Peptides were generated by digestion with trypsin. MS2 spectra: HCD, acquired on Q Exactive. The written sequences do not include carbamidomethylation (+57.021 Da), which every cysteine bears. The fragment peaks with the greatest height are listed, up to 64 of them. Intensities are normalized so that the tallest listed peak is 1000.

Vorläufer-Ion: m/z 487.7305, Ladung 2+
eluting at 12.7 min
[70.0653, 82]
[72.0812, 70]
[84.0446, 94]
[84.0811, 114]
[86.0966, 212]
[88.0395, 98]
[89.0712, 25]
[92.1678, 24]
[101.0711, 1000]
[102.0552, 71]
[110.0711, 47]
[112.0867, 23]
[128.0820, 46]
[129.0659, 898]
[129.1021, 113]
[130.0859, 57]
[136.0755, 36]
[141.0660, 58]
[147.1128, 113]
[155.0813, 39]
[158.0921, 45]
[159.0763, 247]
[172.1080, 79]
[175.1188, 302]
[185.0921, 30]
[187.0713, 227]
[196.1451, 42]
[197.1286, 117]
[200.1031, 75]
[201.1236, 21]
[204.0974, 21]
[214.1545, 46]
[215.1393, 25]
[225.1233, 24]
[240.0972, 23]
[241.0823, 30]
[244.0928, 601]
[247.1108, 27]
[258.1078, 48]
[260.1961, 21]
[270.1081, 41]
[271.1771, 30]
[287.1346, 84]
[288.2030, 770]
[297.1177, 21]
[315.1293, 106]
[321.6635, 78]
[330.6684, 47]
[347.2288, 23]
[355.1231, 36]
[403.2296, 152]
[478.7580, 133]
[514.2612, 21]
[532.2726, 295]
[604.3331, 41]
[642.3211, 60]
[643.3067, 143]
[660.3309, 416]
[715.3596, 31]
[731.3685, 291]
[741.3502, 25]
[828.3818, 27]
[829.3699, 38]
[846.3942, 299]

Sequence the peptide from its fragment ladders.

With m/z 487.7305 and charge 2+, the precursor has a neutral mass of 973.446 Da.

The y ions, taken from the C-terminus, build up from water plus a proton (19.018):
y1 175.1188: +156.1010 = R
y2 288.2030: +113.0842 = L/I
y3 403.2296: +115.0266 = D
y4 532.2726: +129.0430 = E
y5 660.3309: +128.0583 = Q
y6 731.3685: +71.0376 = A
y7 846.3942: +115.0257 = D
Delta (MH+ - last y): 128.06 = a gap consistent with Q, or A + G

b series | from N-terminus | start H+ (1.007):
b 129.0659: +128.0586 = a gap consistent with Q, or A + G
b 244.0928: +115.0269 = D
b 315.1293: +71.0365 = A

So far the sequence reads [128.0586]DAQEDLR, with masses in place of the unread parts. L stands for leucine or isoleucine, which have the same mass.

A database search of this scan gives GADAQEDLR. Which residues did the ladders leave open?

GA weighs 128.059, for the gap of 128.0586.
Whole peptide: calculated 973.446 Da, measured 973.446.

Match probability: 0.99
Peak identities:
175.12	y1
288.20	y2
403.23	y3
532.27	y4
660.33	y5
330.67	y5++
731.37	y6
846.39	y7
129.07	b2
244.09	b3
315.13	b4
158.09	y1-NH3
271.18	y2-NH3
514.26	y4-H2O
642.32	y5-H2O
643.31	y5-NH3
321.66	y5-H2O++
828.38	y7-H2O
829.37	y7-NH3
297.12	b4-H2O
101.07	a2
287.13	a4
159.08	AD-CO internal
172.11	AQ-CO internal
187.07	AD internal
200.10	AQ internal
240.10	QE-H2O internal
258.11	QE internal
84.04	Imm-E-H2O
86.10	Imm-L/I
88.04	Imm-D
102.06	Imm-E
112.09	Imm-R-NH3